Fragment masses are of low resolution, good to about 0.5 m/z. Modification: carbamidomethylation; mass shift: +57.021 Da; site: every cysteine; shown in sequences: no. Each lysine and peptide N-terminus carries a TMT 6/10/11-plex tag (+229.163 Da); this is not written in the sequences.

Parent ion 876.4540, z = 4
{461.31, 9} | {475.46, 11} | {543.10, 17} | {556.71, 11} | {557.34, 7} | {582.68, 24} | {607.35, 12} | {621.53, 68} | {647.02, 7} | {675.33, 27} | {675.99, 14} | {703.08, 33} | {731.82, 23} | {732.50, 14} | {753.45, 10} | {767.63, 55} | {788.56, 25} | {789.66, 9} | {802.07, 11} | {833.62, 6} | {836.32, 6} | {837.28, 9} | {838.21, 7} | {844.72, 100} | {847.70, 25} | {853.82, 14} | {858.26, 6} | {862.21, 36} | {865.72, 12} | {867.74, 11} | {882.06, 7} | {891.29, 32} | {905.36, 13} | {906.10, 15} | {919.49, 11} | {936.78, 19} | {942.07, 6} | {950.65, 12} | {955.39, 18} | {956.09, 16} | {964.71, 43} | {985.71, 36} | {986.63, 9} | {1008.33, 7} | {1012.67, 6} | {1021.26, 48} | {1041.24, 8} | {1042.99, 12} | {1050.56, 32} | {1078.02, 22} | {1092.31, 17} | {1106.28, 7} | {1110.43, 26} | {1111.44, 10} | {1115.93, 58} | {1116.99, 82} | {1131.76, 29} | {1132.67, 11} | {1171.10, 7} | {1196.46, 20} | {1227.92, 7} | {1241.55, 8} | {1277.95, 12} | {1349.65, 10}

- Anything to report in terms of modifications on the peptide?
  No, none.

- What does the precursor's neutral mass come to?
  Computed: 3501.787 Da. Method: (m/z − 1.00728) × 4.

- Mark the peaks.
  475.46 (b4++) | 621.53 (b6++) | 647.02 (y9++) | 675.33 (y10++) | 703.08 (b7++) | 731.82 (y11++) | 767.63 (b8++) | 788.56 (y12++) | 847.70 (b9++) | 862.21 (y13++) | 891.29 (b10++) | 905.36 (y14++) | 919.49 (y6-NH3+) | 964.71 (b11++) | 985.71 (y15++) | 1021.26 (b12++) | 1041.24 (y16-H2O++) | 1042.99 (y22+++) | 1078.02 (b13++) | 1106.28 (b14++) | 1110.43 (b22+++) | 1131.76 (y17++) | 1196.46 (y18++) | 1227.92 (b16++) | 1241.55 (b6+) | 1277.95 (y19++) | 1349.65 (y10+)

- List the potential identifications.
  FKNTYEYECSFLLGENIGMKSER - high, 99%